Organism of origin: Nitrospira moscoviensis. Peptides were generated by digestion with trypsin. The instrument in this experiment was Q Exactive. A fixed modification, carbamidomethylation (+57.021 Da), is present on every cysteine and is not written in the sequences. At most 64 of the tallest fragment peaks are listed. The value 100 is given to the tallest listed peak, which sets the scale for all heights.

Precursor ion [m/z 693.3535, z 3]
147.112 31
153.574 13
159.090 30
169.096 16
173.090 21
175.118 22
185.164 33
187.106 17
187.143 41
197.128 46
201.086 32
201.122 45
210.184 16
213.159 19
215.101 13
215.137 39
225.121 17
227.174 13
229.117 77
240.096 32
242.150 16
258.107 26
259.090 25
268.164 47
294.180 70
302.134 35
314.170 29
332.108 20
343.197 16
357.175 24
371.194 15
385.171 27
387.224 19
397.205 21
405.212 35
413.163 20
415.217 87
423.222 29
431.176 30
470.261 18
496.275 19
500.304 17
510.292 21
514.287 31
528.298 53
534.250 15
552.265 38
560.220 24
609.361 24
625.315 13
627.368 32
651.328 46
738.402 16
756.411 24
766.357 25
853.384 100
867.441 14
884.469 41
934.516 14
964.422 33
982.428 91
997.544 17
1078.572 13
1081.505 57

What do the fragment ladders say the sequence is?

The precursor has m/z 693.3535 and charge 3+, which gives a neutral mass of 2077.039 Da.

y series read C-terminus first; origin at water plus a proton (19.018):
y1 147.112: +128.094 = K
y2 294.180: +147.068 = F
y3 423.222: +129.042 = E
y4 552.265: +129.043 = E
y5 651.328: +99.063 = V
y6 766.357: +115.029 = D
y7 853.384: +87.027 = S
y8 982.428: +129.044 = E
y9 1081.505: +99.077 = V
From the last y ion to the intact peptide (MH+): 996.54 = a stretch of undetermined residues

b ladder, read from the N-terminal end, beginning with a proton (1.007):
b2 215.137: +214.130 = a gap, perhaps L/I + T
b4 415.217: +200.080 = a gap, perhaps A + E
b5 528.298: +113.081 = L/I
b6 627.368: +99.070 = V
b7 756.411: +129.043 = E
b8 884.469: +128.058 = Q
b9 997.544: +113.075 = L/I

Reading, N- to C-terminus: [214.130 Da][200.080 Da]LVEQLVESDVEEFK (unresolved stretches are given as masses). Read L as L or I.

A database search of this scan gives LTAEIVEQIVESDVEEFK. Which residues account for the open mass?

- LT: calculated 214.132, observed 214.130
- AE: calculated 200.080, observed 200.080
The whole peptide comes to 2077.047 Da, against 2077.039 measured.

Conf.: 99%
Assigned peaks:
  147.112 y1 +K
  294.180 y2 +F
  423.222 y3 +E
  552.265 y4 +E
  651.328 y5 +V
  766.357 y6 +D
  853.384 y7 +S
  982.428 y8 +E
  1081.505 y9 +V
  215.137 b2 +LT
  415.217 b4 +AE
  528.298 b5 +I
  627.368 b6 +V
  756.411 b7 +E
  884.469 b8 +Q
  997.544 b9 +I
  405.212 y3-H2O
  534.250 y4-H2O
  964.422 y8-H2O
  197.128 b2-H2O
  268.164 b3-H2O
  397.205 b4-H2O
  510.292 b5-H2O
  609.361 b6-H2O
  738.402 b7-H2O
  867.441 b8-NH3
  187.143 a2
  387.224 a4
  500.304 a5
  173.090 int. TA
  185.164 int. IV-CO
  187.106 int. DV-CO
  201.086 int. AE
  201.122 int. VE-CO
  213.159 int. IV
  215.101 int. DV
  229.117 int. VE
  240.096 int. EQ-H2O
  242.150 int. QI
  258.107 int. EQ
  259.090 int. EE
  302.134 int. TAE
  314.170 int. AEI
  332.108 int. ESD
  357.175 int. VEQ
  371.194 int. EQI
  431.176 int. VESD
  470.261 int. IVEQ